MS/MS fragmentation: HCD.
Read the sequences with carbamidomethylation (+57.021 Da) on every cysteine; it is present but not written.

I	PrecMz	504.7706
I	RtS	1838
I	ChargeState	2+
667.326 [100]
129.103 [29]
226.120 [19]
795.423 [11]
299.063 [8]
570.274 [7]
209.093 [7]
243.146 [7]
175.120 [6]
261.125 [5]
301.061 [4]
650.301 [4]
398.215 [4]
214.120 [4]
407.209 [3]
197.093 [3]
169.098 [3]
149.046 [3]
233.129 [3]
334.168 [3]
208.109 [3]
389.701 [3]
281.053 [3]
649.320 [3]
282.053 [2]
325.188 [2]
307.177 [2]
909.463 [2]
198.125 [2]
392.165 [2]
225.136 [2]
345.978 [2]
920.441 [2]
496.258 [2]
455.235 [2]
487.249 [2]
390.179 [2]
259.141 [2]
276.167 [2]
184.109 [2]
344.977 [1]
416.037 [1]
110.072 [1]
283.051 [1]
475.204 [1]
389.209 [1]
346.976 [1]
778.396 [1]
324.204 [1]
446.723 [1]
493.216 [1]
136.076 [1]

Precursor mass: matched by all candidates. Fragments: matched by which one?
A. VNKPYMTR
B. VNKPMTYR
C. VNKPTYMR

Option A.

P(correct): 99%
Annotated peaks: imm. Y (136.076) | y1 (175.120) | b2-NH3 (197.093) | b2 (214.120) | internal PY-CO (233.129) | internal NK (243.146) | y2-NH3 (259.141) | internal PY (261.125) | y2 (276.167) | b3-H2O (324.204) | b3-NH3 (325.188) | y5++ (334.168) | y6-H2O++ (389.209) | y6-NH3++ (389.701) | y3-NH3 (390.179) | internal PYM (392.165) | y6++ (398.215) | y3 (407.209) | y7-NH3++ (446.723) | y7++ (455.235) | internal PYMT (493.216) | prec-NH3++ (496.258) | y4 (570.274) | y5-H2O (649.320) | y5-NH3 (650.301) | y5 (667.326) | y6-NH3 (778.396) | y6 (795.423) | y7 (909.463)